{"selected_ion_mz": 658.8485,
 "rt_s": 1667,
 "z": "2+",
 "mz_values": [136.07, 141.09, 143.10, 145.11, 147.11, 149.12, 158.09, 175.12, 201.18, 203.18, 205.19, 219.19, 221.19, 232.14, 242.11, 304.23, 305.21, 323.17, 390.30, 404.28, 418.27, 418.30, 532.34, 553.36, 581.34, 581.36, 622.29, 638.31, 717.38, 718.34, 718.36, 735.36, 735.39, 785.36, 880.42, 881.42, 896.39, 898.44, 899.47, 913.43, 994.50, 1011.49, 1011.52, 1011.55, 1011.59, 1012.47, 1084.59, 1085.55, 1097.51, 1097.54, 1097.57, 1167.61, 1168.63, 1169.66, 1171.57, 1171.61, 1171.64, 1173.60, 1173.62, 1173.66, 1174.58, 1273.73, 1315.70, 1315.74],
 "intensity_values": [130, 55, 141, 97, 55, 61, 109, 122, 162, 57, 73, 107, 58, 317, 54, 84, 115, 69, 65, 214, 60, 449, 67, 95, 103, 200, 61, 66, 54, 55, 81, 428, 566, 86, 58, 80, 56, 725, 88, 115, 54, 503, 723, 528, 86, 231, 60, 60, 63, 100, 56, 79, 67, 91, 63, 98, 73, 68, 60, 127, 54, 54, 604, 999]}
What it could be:
  (itraq8)-VQYFQDGR, 90%
Modified residues: an iTRAQ 8-plex tag on the N-terminus; Molecular formula: C52[13C]7H89N16[15N]O17; Theoretical neutral mass: 1315.6828 Da; Matched intensity: 12%; Cleavages seen: 4 of 7; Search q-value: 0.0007; Precursor neutral mass: 1315.682 Da; Order not fixed by the main ion series: Y3-D6
Marked peaks: 175.12 (y1+ +R); 232.14 (y2+ +G); 785.36 (y6+); 404.28 (b1+ +(itraq8)-V); 532.34 (b2+ +Q); 1085.55 (b6+); 158.09 (y1-NH3+); 896.39 (y7-NH3+); 136.07 (imm. Y); 305.21 (whole tag)

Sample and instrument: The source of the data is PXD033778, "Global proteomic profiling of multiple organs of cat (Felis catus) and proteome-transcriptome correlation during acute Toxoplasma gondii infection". Derived from Felis catus. Experimental condition: time: 7 days post-infection. Protease: trypsin. The instrument used was TripleTOF 5600.